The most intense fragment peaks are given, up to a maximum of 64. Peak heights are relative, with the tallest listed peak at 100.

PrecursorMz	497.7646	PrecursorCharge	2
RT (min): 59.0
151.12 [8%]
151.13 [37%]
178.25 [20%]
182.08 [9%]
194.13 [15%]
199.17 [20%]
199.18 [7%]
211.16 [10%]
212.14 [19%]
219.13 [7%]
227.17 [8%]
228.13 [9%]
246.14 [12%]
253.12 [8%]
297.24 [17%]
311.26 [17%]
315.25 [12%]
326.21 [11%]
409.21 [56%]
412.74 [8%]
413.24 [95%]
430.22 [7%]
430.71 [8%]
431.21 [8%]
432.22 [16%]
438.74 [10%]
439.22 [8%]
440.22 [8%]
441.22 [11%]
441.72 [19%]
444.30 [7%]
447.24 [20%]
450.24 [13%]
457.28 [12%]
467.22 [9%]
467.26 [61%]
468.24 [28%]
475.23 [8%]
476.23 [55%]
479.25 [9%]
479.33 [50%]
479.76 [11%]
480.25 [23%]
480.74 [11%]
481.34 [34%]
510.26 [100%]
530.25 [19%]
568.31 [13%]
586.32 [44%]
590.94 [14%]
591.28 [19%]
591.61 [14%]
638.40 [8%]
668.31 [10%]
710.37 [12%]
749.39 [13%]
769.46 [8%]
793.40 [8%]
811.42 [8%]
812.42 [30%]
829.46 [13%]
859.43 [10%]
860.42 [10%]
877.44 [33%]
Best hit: GLNSLTYQV
How sure: high
Mods: none
Chemical formula: C44H71N11O15
Monoisotopic mass: 993.5131 Da
Error: +1.5 ppm
Matched intensity: 32%
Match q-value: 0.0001
Protein match: Beta-1,4-galactosyltransferase 1 (B4GALT1, P15291)
Protein's organism: Homo sapiens
Peak identities: [(246.14, "y2"), (409.21, "y3"), (510.26, "y4"), (710.37, "y6"), (586.32, "b6"), (749.39, "b7"), (877.44, "b8"), (228.13, "y2-H2O"), (467.26, "b5-H2O"), (468.24, "b5-NH3"), (568.31, "b6-H2O"), (859.43, "b8-H2O"), (860.42, "b8-NH3")]

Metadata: Source organism: Homo sapiens. Protease treatment was omitted before the peptides were measured. For these spectra the fragmentation method was CID.